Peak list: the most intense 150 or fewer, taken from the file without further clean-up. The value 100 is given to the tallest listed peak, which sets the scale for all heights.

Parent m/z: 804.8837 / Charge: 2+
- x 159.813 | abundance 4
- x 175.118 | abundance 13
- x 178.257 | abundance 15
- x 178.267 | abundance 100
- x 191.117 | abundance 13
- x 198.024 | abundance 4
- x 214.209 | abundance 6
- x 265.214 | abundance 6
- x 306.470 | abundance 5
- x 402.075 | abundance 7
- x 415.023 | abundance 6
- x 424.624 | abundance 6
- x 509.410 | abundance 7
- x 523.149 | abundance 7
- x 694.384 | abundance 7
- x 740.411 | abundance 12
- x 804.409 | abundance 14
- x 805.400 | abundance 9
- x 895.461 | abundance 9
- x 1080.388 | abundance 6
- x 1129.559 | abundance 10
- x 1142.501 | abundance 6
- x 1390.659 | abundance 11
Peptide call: AFSSSSFNSSAFLTR
Conf.: 0.90
Modifications: none; Elemental formula: C71H105N19O24; Backbone bonds with an ion: 5 of 14; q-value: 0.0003; From protein: Ran GTPase-activating protein 1 (RANGAP1, A0A096NKA4); Residues the ladder does not order: A1-F2, S6-F7, N8-S9, S10-T14
What each peak is:
| m/z | ion |
|---|---|
| 175.118 | y1 |
| 191.117 | a2 |
| 694.384 | y6 |
| 895.461 | y8 |
| 1129.559 | y10 |
| 1390.659 | y13 |

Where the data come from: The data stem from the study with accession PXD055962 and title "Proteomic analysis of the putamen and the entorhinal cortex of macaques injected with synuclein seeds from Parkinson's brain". Proteolysis: trypsin. These are HCD spectra acquired on Orbitrap Fusion Lumos.